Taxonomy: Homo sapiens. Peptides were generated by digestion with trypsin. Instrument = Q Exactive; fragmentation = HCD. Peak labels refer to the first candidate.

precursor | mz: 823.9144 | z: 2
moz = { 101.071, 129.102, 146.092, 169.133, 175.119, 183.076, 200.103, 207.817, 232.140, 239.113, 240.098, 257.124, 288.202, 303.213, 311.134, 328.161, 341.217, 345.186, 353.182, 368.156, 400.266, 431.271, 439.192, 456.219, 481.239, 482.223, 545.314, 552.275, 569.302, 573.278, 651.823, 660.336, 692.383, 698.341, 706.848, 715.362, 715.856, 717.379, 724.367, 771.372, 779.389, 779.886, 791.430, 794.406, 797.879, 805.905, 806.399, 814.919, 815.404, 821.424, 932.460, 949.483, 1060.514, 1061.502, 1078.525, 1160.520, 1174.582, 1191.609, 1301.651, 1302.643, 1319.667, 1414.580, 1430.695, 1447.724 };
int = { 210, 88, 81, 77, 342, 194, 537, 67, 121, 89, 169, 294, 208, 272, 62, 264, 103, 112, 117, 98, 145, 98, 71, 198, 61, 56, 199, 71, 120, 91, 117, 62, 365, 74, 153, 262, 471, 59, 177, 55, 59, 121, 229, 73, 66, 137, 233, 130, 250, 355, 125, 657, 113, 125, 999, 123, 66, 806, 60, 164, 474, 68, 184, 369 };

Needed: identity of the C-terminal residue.
The residue is arginine (R).

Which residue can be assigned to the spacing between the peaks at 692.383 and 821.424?
The spacing of 129.041 matches glutamate (E), whose residue mass is 129.043.

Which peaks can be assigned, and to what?
175.119 -> y1 +R | 303.213 -> y2 +K | 431.271 -> y3 +Q | 545.314 -> y4 +N | 692.383 -> y5 +F | 821.424 -> y6 +E | 949.483 -> y7 +Q | 1078.525 -> y8 +E | 1191.609 -> y9 +L | 1319.667 -> y10 +Q | 660.336 -> y10^2+ | 1447.724 -> y11 +Q | 724.367 -> y11^2+ | 200.103 -> b2 +AQ | 328.161 -> b3 +Q | 456.219 -> b4 +Q | 569.302 -> b5 +L | 698.341 -> b6 +E | 932.460 -> y7-17 | 1060.514 -> y8-18 | 1061.502 -> y8-17 | 1174.582 -> y9-17 | 1301.651 -> y10-18 | 1302.643 -> y10-17 | 651.823 -> y10-17^2+ | 1430.695 -> y11-17 | 715.362 -> y11-18^2+ | 715.856 -> y11-17^2+ | 779.389 -> y12-18^2+ | 779.886 -> y12-17^2+ | 183.076 -> b2-17 | 311.134 -> b3-17 | 439.192 -> b4-17 | 552.275 -> b5-17 | 815.404 -> precursor-17^2+ | 257.124 -> internal QQ | 101.071 -> imm Q

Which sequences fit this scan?
AQQQLEQEFNQKR, near certain

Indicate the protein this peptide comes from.
Rab GTPase-binding effector protein 1 (RABEP1, Q15276), residues 31 to 43.

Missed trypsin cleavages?
1 found, after K12.

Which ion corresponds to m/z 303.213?
m/z 303.213, ion y2, the last 2 residues (KR), charge 1+.